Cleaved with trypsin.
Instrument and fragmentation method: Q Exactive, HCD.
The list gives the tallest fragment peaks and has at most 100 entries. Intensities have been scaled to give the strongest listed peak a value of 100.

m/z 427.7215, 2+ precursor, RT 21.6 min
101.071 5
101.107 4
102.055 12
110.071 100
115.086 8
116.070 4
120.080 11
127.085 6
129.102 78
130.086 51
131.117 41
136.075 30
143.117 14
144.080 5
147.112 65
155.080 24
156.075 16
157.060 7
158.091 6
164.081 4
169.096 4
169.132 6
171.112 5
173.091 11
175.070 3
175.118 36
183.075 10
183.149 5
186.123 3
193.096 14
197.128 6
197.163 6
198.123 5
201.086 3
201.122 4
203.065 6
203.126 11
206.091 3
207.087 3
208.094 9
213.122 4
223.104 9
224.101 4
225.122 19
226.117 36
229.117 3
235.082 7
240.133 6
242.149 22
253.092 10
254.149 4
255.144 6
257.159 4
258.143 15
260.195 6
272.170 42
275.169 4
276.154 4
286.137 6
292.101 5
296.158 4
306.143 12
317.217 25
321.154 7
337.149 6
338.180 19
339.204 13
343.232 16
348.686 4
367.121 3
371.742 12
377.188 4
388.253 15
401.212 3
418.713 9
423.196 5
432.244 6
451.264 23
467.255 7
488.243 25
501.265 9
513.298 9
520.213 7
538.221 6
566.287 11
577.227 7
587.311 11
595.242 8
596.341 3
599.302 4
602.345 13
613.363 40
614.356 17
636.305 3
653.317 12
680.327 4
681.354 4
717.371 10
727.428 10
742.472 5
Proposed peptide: HDVADAVK (0.95)
Modifications: none | Formula: C36H59N11O13 | Monoisotopic mass: 853.4294 Da | Cleavages seen: 5 of 7 | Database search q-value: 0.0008 | Observed mass: 853.428 Da
Peak annotations: imm. K = 101.107; imm. H = 110.071; y1-H2O = 129.102; y1-NH3 = 130.086; y1 = 147.112; b2-H2O = 235.082; b2 = 253.092; int DVA = 286.137; y3 = 317.217; precursor-H2O++ = 418.713; b4 = 423.196; y4 = 432.244; b5-H2O = 520.213; b5 = 538.221; y6 = 602.345; y7 = 717.371